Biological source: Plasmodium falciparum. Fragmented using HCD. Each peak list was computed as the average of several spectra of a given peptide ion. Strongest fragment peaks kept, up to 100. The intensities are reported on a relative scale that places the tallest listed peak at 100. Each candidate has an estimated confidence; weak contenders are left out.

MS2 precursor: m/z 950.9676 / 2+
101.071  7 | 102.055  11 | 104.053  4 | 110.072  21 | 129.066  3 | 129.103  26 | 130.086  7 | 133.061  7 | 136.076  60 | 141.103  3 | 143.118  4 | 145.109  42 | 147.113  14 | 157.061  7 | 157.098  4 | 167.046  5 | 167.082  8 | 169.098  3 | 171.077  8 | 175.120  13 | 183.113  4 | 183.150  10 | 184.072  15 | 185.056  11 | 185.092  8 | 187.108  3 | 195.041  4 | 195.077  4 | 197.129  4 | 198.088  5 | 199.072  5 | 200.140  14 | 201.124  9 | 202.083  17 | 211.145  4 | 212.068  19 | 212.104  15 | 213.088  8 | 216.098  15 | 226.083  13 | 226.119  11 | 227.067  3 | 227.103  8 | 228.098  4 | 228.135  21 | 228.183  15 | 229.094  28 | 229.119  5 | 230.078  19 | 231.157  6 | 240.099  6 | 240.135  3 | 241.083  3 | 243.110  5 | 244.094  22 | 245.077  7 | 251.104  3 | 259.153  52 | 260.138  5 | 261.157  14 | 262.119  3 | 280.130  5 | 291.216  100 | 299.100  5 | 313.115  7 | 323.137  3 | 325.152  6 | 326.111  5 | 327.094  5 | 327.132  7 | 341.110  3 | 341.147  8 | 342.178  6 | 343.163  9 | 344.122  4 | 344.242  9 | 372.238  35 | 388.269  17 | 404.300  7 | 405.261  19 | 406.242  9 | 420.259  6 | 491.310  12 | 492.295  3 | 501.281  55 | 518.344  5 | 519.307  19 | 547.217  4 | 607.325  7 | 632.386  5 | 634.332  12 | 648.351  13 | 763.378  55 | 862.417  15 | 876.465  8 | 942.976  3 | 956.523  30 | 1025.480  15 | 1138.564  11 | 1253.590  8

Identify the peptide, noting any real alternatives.
1. [+144.1021]-NIFEDIYNNNNDK[+144.1021] (0.99)

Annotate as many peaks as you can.
291.22 = y1 | 406.24 = y2 | 634.33 = y4 | 862.42 = y6 | 1025.48 = y7 | 1138.56 = y8 | 1253.59 = y9 | 259.15 = b1 | 372.24 = b2 | 519.31 = b3 | 648.35 = b4 | 763.38 = b5 | 876.47 = b6 | 231.16 = a1 | 344.24 = a2 | 491.31 = a3 | 344.12 = NND internal | 102.06 = Imm-E | 136.08 = Imm-Y | 145.11 = whole tag

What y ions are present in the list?
y1, y2, y4, y6, y7, y8 and y9.

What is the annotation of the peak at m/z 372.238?
It is b2 at m/z 372.238: the first 2 residues (NI), charge 1+.

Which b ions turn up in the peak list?
b1, b2, b3, b4, b5 and b6.